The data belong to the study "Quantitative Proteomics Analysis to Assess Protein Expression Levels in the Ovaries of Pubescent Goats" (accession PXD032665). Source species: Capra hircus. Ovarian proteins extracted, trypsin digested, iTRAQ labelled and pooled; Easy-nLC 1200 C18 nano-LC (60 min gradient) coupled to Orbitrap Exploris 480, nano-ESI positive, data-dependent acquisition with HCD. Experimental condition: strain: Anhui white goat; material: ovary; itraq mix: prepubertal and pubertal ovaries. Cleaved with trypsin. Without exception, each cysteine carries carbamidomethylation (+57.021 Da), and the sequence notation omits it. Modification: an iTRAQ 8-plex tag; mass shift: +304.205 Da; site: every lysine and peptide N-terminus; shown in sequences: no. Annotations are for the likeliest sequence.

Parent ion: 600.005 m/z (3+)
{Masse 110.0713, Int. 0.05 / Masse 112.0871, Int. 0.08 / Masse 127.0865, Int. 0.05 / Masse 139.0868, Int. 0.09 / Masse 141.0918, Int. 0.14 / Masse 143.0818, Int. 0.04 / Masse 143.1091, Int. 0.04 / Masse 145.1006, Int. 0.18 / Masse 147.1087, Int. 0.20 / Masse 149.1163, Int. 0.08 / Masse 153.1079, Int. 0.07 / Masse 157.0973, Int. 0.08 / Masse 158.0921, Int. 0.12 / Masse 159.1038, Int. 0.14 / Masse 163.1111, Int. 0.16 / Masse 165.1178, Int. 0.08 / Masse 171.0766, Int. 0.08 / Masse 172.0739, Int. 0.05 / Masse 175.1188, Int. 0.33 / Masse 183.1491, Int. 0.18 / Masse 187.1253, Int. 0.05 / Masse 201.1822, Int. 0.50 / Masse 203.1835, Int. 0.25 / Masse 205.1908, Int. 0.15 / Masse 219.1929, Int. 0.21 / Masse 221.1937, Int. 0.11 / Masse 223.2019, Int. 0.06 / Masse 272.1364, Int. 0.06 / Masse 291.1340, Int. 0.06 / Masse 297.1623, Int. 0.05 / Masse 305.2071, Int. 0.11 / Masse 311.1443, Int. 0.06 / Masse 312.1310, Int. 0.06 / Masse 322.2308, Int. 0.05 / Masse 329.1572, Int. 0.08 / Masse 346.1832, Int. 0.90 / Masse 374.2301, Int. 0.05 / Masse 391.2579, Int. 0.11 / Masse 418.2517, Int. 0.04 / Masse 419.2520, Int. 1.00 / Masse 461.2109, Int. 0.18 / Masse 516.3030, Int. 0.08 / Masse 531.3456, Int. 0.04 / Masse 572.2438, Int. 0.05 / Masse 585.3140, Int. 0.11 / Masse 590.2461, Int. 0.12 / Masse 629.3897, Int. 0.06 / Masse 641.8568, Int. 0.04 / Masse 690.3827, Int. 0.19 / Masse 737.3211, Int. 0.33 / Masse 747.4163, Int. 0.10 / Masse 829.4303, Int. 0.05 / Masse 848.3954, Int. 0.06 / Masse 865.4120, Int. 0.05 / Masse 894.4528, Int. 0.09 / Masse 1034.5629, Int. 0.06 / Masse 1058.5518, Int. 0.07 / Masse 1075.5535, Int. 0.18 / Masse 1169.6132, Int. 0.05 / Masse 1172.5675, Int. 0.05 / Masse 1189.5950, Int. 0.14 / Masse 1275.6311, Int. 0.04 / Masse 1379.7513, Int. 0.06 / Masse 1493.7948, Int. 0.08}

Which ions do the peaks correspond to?
b1 = 419.2520, y3 = 346.1832, y1 = 175.1188, y6 = 737.3211, y9++ = 690.3827, y4 = 461.2109, y1-NH3 = 158.0921, y5 = 590.2461, a1 = 391.2579, y7++ = 585.3140, b2 = 516.3030, imm R-NH3 = 112.0871, y3-NH3 = 329.1572, b3 = 629.3897, y9 = 1379.7513, y2-NH3 = 272.1364, y5-H2O = 572.2438, y7 = 1169.6132, b4++ = 531.3456, y8++ = 641.8568

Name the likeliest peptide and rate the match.
* NPIKFEDGNR [99%]